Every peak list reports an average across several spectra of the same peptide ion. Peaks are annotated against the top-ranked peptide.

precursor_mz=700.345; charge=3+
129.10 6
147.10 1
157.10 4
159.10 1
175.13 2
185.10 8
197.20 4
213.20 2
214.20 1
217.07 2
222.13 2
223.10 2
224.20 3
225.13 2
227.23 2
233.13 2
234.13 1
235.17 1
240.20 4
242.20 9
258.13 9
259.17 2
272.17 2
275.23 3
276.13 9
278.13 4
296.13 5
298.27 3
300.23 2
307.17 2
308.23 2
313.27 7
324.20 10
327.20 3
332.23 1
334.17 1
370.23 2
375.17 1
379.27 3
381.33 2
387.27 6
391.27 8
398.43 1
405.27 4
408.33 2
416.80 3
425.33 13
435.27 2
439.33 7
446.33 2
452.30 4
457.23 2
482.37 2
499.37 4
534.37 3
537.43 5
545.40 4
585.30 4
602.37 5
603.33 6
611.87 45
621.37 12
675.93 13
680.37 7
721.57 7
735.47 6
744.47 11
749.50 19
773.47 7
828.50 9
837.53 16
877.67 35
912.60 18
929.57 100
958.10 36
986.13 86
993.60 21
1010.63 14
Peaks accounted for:
y2 +EK 276.13
y3 +E 405.27
y4 +E 534.37
y5 +S 621.37
y6 +Q 749.50
y8 +NF 1010.63
y10^2+ +PD 611.87
y11^2+ +H 680.37
y12^2+ +W 773.47
y13^2+ +Q 837.53
y15^2+ +AL 929.57
y16^2+ +L 986.13
b2 +KL 242.20
b3 +A 313.27
b7 877.67
b7^2+ 439.33
b9^2+ +PD 545.40
b10^2+ +N 602.37
b11^2+ +F 675.93
b15^2+ 912.60
y2-18 258.13
y3-18 387.27
y13-18^2+ 828.50
b2-18 224.20
b5-17 537.43
Sequences that fit:
- KLALQWHPDNFQSEEEK (99%)
Mods: none | Monoisotopic mass: 2098.0120 Da | Matched intensity: 66% | Bond coverage: 14 of 16 | Protein: DnaJ homolog subfamily C member 3 (Dnajc3, Q9R0T3) | Residues whose order the peaks leave open: P8-D9, E16-K17

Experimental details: The sample is from Rattus norvegicus. Fragmentation mode: CID. Fragment tolerance: 0.5 m/z.